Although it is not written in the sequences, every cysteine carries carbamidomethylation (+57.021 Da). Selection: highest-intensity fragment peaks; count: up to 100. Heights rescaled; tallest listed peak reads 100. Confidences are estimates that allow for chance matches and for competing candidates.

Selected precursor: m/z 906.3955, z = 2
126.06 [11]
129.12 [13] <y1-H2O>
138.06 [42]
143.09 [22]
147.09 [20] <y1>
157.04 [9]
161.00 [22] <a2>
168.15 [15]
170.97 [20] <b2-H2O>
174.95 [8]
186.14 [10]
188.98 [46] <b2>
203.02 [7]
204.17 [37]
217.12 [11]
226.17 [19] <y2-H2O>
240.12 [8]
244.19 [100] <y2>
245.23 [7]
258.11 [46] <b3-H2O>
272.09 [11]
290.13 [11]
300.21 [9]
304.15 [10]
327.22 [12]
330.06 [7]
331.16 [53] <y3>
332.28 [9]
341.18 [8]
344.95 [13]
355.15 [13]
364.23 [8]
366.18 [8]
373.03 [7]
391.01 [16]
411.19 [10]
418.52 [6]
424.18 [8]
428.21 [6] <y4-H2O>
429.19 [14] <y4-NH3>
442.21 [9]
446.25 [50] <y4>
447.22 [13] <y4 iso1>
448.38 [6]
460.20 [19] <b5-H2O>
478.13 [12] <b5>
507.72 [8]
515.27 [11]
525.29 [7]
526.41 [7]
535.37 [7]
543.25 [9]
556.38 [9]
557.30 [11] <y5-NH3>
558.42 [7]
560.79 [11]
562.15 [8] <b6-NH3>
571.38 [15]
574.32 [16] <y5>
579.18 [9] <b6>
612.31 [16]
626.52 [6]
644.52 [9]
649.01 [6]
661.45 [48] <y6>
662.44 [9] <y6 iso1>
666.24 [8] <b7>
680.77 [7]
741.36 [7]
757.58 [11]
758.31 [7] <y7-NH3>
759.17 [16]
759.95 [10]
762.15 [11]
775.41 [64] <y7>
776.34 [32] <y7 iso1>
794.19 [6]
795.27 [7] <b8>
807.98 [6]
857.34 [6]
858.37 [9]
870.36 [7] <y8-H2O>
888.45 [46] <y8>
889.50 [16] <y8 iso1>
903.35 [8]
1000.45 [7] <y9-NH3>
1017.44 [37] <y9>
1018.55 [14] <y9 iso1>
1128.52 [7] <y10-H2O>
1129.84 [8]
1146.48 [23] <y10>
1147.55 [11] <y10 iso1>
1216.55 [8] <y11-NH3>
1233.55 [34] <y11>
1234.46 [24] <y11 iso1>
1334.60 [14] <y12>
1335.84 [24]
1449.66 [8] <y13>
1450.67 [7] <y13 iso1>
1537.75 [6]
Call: STSSDTSEELNSQDSPK (0.99)
Modifications: none
Precursor error: +3.3 ppm
Explained intensity: 60%
Precursor neutral mass: 1810.776 Da

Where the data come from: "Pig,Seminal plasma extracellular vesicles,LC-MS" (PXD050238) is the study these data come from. The sample analysed here came from Sus scrofa domesticus. Peptides were produced with trypsin as the protease. The instrument was Orbitrap Fusion, and the fragmentation method was HCD. Low-resolution MS/MS; allow 0.5 m/z on fragment masses.